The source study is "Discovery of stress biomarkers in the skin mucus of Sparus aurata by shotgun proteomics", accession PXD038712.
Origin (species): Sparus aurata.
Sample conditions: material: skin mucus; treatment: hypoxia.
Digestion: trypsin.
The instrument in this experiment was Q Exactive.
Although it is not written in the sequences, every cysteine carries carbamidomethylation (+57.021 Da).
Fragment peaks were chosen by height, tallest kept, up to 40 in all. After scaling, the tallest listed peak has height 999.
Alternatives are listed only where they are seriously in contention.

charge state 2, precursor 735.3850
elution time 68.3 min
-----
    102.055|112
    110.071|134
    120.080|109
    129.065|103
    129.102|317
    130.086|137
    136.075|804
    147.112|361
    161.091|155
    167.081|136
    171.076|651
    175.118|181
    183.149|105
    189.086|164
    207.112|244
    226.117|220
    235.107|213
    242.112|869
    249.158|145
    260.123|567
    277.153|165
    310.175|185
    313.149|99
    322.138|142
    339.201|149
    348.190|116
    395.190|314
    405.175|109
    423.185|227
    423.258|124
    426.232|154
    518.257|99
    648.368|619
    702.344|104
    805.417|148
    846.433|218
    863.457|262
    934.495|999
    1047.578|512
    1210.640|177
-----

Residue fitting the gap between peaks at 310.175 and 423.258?
The gap amounts to 113.083; the matching residue is leucine or isoleucine (L/I) at residue mass 113.084.

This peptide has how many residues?
Peptide length = 13 residues.

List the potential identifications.
  TSAYLAQSPQLYK	99%

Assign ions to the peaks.
y1-H2O at 129.102, y1-NH3 at 130.086, imm Y at 136.075, y1 at 147.112, a2 at 161.091, b2-H2O at 171.076, b2 at 189.086, int(AY-CO) at 207.112, int(PQ) at 226.117, int(AY) at 235.107, b3-H2O at 242.112, int(YL-CO) at 249.158, b3 at 260.123, int(YL) at 277.153, y2 at 310.175, int(QSP) at 313.149, int(SAY) at 322.138, int(PQL) at 339.201, int(AYL) at 348.190, a4 at 395.190, b4-H2O at 405.175, b4 at 423.185, y3 at 423.258, int(SPQL) at 426.232, b5-H2O at 518.257, y5 at 648.368, y7-NH3 at 846.433, y7 at 863.457, y8 at 934.495, y9 at 1047.578, y10 at 1210.640

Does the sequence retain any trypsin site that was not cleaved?
There are none.

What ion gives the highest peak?
The ion observed at m/z 934.495 is y8. It represents the last 8 residues (AQSPQLYK), charge 1+.